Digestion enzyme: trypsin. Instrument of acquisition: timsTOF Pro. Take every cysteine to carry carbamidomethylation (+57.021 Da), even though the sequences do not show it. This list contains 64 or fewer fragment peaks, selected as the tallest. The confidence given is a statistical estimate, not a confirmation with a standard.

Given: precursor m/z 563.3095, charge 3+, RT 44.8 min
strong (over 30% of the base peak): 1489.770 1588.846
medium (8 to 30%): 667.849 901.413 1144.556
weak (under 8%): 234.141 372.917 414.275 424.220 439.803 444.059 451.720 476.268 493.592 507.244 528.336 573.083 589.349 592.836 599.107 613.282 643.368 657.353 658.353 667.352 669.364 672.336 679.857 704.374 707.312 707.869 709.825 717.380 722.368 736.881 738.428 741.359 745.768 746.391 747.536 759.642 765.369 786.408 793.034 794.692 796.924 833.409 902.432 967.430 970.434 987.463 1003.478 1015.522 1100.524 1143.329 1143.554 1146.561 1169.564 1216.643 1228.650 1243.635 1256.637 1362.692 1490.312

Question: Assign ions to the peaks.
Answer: y14 = 1489.77; y15 = 1588.85; y7 = 833.41; y15-NH3²⁺ = 786.41; y6 = 704.37; y12²⁺ = 667.35; y5 = 589.35; y2 = 234.14; y4 = 476.27; y13-H2O²⁺ = 707.87; b8-H2O = 738.43; y14-NH3²⁺ = 736.88; y12-H2O²⁺ = 658.35

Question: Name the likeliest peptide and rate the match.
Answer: VVGVTRGSVEDLELSK (prob. 0.99)

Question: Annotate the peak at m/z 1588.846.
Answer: mz=1588.846; ion=y15; description=the last 15 residues (VGVTRGSVEDLELSK), charge 1+

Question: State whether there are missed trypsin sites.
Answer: The enzyme failed to cut after R6, giving a count of 1.

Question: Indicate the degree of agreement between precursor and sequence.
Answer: Error -5.1 ppm vs. calculated m/z 563.3123.